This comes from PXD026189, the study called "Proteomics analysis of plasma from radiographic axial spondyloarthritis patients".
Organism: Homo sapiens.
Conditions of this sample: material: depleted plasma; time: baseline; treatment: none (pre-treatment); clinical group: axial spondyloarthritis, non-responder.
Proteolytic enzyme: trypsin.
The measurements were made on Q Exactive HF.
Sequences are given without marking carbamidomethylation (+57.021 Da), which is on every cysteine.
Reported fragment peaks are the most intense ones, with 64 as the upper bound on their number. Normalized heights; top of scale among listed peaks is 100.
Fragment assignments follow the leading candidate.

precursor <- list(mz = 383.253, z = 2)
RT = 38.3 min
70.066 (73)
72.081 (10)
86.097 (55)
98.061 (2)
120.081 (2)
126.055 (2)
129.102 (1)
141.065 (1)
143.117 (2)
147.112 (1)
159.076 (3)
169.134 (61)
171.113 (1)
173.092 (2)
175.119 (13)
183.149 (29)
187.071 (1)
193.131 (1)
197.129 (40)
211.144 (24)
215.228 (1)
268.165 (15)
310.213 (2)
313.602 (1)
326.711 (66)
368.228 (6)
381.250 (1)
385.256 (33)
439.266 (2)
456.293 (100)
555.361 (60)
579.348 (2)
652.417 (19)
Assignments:
y1 +R 175.119
y3 +PL 385.256
y4 +A 456.293
y5 +V 555.361
y6 +P 652.417
y6(2+) 326.711
b2 +LP 211.144
b3 +V 310.213
b4 +A 381.250
y3-NH3 368.228
y4-NH3 439.266
b2-H2O 193.131
a2 183.149
int(VA-CO) 143.117
int(PV-CO) 169.134
int(VA) 171.113
int(PV) 197.129
int(PVA) 268.165
P immonium 70.066
V immonium 72.081
L/I immonium 86.097
Peptide call: LPVAPLR
Certainty: confident
Formula: C36H64N10O8
Theoretical neutral mass: 764.4909 Da
Matched intensity: 97%
Source protein: Complement C1s subcomponent (C1S, P09871)
Protein's organism: Homo sapiens
Measured neutral mass: 764.491 Da
Order not shown by the fragments: P5-L6